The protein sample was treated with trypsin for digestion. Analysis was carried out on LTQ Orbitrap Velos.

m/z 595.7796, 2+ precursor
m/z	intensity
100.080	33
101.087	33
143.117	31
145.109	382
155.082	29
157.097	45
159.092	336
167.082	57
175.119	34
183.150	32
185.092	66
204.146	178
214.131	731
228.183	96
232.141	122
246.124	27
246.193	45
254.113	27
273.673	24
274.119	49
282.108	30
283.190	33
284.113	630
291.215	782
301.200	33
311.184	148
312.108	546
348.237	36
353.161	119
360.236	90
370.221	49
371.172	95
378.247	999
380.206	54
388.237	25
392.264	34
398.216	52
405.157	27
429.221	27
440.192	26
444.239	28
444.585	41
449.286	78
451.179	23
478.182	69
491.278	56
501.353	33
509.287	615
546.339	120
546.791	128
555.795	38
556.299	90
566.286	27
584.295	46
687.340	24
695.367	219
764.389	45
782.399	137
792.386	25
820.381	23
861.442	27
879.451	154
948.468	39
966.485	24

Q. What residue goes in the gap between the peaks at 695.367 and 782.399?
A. Gap: 87.032 | Match: serine (S) | Residue mass: 87.032

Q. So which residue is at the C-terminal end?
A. Lysine (K)

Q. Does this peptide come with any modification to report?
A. Yes, it carries an iTRAQ 4-plex tag on the N-terminus, phosphorylation on S1 and an iTRAQ 4-plex tag on K7.

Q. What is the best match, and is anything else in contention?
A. (itraq4)-S(ph)PSWMSK(itraq4), probability 99%

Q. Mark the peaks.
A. 291.215: y1 +K(itraq4) | 378.247: y2 +S | 509.287: y3 +M | 695.367: y4 +W | 782.399: y5 +S | 879.451: y6 +P | 312.108: b1 +(itraq4)-S(ph) | 360.236: y2-H2O | 491.278: y3-H2O | 764.389: y5-H2O | 861.442: y6-H2O | 311.184: b2-H3PO4 | 398.216: b3-H3PO4 | 478.182: b3-H2O | 584.295: b4-H3PO4 | 284.113: a1 | 546.791: precursor-H3PO4²⁺ | 157.097: internal PS-CO | 167.082: internal PS-H2O | 185.092: internal PS | 246.124: internal SW-CO | 274.119: internal SW | 353.161: internal PSW-H2O | 371.172: internal PSW | 405.157: internal SWM | 159.092: imm. W | 145.109: whole tag

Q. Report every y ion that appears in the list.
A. y1, y2, y3, y4, y5 and y6.

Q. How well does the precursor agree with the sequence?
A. Against the calculated m/z of 595.7796, the error is 0.0 ppm.

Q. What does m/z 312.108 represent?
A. What appears at m/z 312.108 is b1, namely the first residue (S), charge 1+.

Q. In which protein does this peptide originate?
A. Protein phosphatase Slingshot homolog 1 (SSH1, Q8WYL5), residues 1042 to 1048.